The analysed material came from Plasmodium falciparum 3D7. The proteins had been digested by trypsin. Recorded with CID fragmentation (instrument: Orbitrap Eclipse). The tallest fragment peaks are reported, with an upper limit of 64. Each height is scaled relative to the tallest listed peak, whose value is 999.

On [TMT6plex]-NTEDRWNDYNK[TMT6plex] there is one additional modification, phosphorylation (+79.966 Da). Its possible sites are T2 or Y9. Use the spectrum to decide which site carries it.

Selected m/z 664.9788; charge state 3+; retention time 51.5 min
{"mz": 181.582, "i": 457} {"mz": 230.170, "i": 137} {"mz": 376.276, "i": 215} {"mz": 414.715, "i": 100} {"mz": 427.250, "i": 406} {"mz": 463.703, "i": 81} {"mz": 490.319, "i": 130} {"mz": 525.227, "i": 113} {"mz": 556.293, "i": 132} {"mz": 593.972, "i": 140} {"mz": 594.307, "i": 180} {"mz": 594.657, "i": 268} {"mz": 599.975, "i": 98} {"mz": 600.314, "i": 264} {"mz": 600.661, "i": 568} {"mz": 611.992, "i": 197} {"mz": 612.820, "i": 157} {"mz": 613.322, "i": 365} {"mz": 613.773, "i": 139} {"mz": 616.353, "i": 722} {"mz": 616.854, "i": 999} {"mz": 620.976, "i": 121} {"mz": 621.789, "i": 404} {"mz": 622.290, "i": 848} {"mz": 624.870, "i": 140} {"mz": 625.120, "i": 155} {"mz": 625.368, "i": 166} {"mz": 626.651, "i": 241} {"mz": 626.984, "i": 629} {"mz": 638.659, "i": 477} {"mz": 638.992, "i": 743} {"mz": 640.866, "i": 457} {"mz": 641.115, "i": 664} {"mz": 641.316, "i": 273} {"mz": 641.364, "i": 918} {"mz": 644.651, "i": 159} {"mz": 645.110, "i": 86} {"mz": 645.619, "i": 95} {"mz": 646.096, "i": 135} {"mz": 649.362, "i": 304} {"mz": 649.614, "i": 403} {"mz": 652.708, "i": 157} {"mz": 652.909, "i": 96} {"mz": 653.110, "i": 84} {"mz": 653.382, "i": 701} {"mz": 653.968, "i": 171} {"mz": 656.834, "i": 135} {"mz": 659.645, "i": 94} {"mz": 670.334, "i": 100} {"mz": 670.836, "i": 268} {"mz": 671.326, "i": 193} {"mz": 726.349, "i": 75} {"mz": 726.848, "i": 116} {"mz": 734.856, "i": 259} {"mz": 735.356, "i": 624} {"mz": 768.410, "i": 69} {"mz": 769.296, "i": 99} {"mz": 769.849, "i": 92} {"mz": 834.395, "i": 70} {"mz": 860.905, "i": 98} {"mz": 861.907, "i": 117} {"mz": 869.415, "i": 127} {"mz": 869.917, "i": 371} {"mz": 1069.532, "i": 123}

[TMT6plex]-NT[Phospho]EDRWNDYNK[TMT6plex], with T2 as the site. T2, not Y9, is consistent with y7(2+) at 612.820, y3 at 653.382 and y9(2+) at 734.856.

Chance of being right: 99%
Ion assignments: 376.276 y1 | 490.319 y2 | 653.382 y3 | 768.410 y4 | 612.820 y7(2+) | 670.334 y8(2+) | 734.856 y9(2+) | 525.227 b2 | 769.296 b4 | 726.349 y9-NH3(2+) | 427.250 b2-H3PO4 | 556.293 b3-H3PO4 | 671.326 b4-H3PO4 | 621.789 b8-H3PO4(2+) | 230.170 whole tag | 726.848 y9-NH3(2+) 13C